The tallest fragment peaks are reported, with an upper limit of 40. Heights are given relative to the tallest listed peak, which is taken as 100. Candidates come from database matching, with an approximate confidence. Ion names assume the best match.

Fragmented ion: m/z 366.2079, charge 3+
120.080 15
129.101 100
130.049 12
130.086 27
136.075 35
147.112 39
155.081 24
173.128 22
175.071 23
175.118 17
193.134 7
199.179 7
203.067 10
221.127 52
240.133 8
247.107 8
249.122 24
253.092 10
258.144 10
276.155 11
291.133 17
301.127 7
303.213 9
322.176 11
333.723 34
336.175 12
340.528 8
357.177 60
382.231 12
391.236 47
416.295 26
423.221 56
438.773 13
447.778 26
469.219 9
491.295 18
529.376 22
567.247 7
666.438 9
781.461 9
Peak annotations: y1 +R (175.118), y2 +K (303.213), y3 +L (416.295), y4 +I (529.376), y5 +H (666.438), y5 2+ (333.723), y6 +D (781.461), y6 2+ (391.236), y7 2+ +I (447.778), y8 2+ +S (491.295), b2 +DS (203.067), y6-H2O 2+ (382.231), y7-H2O 2+ (438.773), a2 (175.071)
Best hit: DSIDHILKR
Assignment confidence: confident, 99%
Lower-ranked matches: none found
Mods: none | Calculated mass: 1095.6037 Da | Backbone bonds with an ion: 8 of 8 | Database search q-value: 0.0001 | Organism: Caenorhabditis elegans | Neutral mass: 1095.602 Da | Residues the ladder does not order: none

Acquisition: Taxonomy: Caenorhabditis elegans. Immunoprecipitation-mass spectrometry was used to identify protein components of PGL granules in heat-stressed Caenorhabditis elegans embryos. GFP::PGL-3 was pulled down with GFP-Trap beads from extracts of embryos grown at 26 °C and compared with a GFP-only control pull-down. Sample conditions: material: embryos; treatment: heat stress (26 °C); extract: GFP-Trap immunoprecipitation. Protease for the digest: trypsin. Mass spectrometer: Orbitrap Exploris 480. Fragmentation method: HCD.